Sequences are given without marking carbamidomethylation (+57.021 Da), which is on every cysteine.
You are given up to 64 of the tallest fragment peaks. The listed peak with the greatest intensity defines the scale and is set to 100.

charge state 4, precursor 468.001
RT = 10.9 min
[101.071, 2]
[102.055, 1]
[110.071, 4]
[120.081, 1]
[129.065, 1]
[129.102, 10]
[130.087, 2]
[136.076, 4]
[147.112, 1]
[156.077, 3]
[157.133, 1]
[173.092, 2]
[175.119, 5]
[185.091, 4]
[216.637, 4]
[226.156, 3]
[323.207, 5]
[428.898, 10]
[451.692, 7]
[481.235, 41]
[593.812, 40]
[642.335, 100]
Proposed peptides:
1) GATTAALPPKPTSEDTRR (90%)
Bond coverage: 6 of 17
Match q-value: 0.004
Source protein: Uncharacterized protein (PPAR00522_LOCUS11926, A0A7S0YH06)
Precursor neutral mass: 1867.975 Da
Residues the ladder does not order: G1-A2, T3-L7, P9-K10, P11-D15, T16-R17
Annotation:
101.071 → a2
102.055 → imm. E
129.065 → b2
173.092 → int(AT)
175.119 → y1
216.637 → y3++
226.156 → int(PK)
323.207 → int(PPK)
481.235 → y8++
593.812 → y10++
642.335 → y11++

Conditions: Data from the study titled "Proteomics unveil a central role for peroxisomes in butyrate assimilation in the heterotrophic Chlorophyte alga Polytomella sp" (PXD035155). The sample was sourced from Polytomella sp. SAG 198.80. Sample conditions: strain: SAG 198.80; material: cells; medium: HBP medium with butyrate (1 gC/L); time: exponential growth phase. Digestion was done with trypsin. The data come from Q Exactive HF.